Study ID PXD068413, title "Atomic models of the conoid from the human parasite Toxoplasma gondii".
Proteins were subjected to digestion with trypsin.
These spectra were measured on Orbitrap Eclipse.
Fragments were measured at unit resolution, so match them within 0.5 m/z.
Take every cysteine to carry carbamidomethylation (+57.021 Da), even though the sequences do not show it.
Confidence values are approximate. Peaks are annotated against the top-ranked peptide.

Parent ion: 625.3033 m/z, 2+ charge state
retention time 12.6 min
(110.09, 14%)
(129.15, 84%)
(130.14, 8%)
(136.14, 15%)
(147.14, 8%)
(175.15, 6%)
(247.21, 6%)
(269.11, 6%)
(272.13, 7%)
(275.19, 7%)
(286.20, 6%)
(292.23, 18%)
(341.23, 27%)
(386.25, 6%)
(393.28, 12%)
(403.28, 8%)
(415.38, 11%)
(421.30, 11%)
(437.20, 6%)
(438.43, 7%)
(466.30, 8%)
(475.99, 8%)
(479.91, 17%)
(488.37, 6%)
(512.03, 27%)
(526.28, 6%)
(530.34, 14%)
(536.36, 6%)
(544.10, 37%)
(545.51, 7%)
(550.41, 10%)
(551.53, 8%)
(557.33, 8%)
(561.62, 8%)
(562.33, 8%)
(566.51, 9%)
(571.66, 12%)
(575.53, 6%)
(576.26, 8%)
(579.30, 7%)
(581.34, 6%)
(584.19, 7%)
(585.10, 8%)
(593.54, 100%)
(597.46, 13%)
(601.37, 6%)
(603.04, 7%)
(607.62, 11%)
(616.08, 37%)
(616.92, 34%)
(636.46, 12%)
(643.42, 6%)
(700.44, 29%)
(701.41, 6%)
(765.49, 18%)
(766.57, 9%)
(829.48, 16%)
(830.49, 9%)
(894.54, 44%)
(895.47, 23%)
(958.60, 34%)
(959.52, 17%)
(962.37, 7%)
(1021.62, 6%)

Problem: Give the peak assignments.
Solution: 175.15: y1 +R, 530.34: y4 +HAM(ox), 643.42: y5 +L, 700.44: y6 +G, 829.48: y7 +E, 415.38: y7(2+), 958.60: y8 +E, 479.91: y8(2+), 544.10: y9(2+) +K, 292.23: b2 +YK, 421.30: b3 +E, 550.41: b4 +E, 275.19: b2-NH3, 403.28: b3-H2O, 393.28: y3 or a3, 616.08: parent-H2O(2+), 110.09: imm(H), 701.41: y6+i, 830.49: y7+i, 959.52: y8+i

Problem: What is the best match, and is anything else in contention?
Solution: YKEEGLHAM(ox)R
Reliability: almost certain